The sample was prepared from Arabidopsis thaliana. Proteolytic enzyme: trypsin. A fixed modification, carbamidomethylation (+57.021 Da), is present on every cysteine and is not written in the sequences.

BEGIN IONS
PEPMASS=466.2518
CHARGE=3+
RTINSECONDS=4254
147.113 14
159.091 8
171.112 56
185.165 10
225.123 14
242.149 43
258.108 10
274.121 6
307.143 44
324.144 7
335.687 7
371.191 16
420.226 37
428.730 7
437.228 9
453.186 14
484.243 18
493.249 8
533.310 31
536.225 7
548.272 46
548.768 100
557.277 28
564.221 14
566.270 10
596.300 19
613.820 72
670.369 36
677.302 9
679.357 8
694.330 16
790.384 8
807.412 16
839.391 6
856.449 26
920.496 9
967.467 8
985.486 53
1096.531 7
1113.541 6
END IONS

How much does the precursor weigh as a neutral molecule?
1395.734 Da; that is (m/z − 1.00728) times 3.

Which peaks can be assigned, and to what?
147.11 y1, 307.14 y2, 420.23 y3, 533.31 y4, 670.37 y5, 335.69 y5++, 856.45 y6, 428.73 y6++, 985.49 y7, 493.25 y7++, 1113.54 y8, 557.28 y8++, 613.82 y9++, 171.11 b2, 484.24 y7-H2O++, 1096.53 y8-NH3, 548.27 y8-H2O++, 548.77 y8-NH3++, 242.15 int. LQ, 258.11 int. QE, 274.12 int. LC, 324.14 int. WH, 371.19 int. LQE, 437.23 int. WHI, 453.19 int. EWH, 566.27 int. EWHI, 159.09 immonium W

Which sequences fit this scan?
AVLQEWHILCK (almost certain)

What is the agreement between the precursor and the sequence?
That is an error of +0.2 ppm, since the calculated m/z is 466.2517.

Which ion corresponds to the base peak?
m/z 548.768 is y8-NH3++: the last 8 residues (QEWHILCK), charge 2+ after loss of ammonia.

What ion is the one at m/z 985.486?
m/z 985.486 is identified as y7, representing the last 7 residues (EWHILCK), charge 1+.